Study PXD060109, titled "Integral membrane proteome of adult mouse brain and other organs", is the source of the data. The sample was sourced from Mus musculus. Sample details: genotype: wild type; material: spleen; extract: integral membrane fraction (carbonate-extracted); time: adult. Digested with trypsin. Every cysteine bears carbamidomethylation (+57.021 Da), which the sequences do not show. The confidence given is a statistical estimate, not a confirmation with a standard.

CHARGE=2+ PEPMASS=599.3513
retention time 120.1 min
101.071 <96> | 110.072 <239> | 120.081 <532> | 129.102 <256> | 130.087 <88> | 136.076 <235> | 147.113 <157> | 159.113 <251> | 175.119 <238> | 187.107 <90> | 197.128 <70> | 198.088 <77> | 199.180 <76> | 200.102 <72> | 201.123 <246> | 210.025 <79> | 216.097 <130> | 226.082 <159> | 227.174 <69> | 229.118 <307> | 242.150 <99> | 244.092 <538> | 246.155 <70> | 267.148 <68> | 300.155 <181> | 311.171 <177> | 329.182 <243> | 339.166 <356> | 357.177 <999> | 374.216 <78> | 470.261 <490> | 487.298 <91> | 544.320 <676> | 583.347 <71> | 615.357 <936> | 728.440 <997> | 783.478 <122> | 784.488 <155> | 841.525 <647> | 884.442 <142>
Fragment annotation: 101.071: immonium Q, 175.119: y1, 199.180: int LL-CO, 200.102: int QA, 216.097: a2, 226.082: b2-H2O, 227.174: int LL, 242.150: int LQ, 244.092: b2, 246.155: y2, 329.182: a3, 339.166: b3-H2O, 357.177: b3, 374.216: y3, 470.261: b4, 487.298: y4, 544.320: y5, 583.347: b5, 615.357: y6, 728.440: y7, 841.525: y8
Proposed peptide: (fo)-NTLLIAGLQAR
Est. probability: 85%
Alternatives: anything else (15%)
Modifications: formylation on the N-terminus; Elemental formula: C52H92N16O16; Monoisotopic mass: 1196.6877 Da; Precursor error: +0.3 ppm; Backbone bonds with an ion: 9 of 10; Source protein: Dolichyl-diphosphooligosaccharide--protein glycosyltransferase 48 kDa subunit (Ddost, O54734); Order not shown by the fragments: N1-T2